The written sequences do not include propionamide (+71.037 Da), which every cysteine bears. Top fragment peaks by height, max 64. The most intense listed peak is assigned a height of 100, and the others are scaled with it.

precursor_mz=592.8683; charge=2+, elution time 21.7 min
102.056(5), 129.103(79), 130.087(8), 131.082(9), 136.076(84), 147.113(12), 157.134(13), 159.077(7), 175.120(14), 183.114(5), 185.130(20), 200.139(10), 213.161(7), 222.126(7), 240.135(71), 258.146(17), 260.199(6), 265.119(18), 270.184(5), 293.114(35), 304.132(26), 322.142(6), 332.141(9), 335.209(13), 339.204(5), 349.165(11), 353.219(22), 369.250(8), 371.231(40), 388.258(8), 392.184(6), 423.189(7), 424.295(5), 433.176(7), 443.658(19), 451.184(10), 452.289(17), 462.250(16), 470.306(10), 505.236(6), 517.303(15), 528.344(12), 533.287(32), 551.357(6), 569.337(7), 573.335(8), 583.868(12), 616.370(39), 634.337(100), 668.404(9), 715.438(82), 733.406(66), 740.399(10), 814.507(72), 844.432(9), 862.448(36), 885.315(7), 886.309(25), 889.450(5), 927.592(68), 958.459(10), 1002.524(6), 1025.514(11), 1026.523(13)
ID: EKLVVVEQLK (confidence 99%)
Modifications: none | Calculated mass: 1183.7176 Da | Matched intensity: 44% | Measured neutral mass: 1183.722 Da
Fragment assignments:
a1 102.056
y1-H2O 129.103
y1-NH3 130.087
y1 147.113
b2-H2O 240.135
b2 258.146
y2 260.199
b3-H2O 353.219
b3 371.231
y3 388.258
b4-H2O 452.289
y4 517.303
y9++ 528.344
b5-H2O 551.357
precursor-H2O++ 583.868
y5 616.370
y6 715.438
y7 814.507
y8 927.592
Probable second peptide in the scan: GTYEVTAICR (2+), giving b2 159.077, y1 175.120, b3 322.142, y2 349.165, b4 451.184, y3 462.250, y4 533.287, y5 634.337, y6 733.406, y7 862.448, y8 1025.514

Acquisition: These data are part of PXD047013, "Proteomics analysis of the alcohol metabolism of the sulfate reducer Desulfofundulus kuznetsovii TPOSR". Organism(s): Desulfofundulus sp. TPOSR. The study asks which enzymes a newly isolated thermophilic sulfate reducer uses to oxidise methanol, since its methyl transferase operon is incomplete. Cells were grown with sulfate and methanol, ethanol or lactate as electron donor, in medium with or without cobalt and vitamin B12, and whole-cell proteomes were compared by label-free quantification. Conditions of this sample: strain: TPOSR (DSM 110707); genome: GCF_011393055.1; material: cells; treatment: lactate (20 mM) as electron donor; time: mid-exponential phase. Digested with trypsin. Note that the data were acquired on Orbitrap Exploris 480 with HCD fragmentation.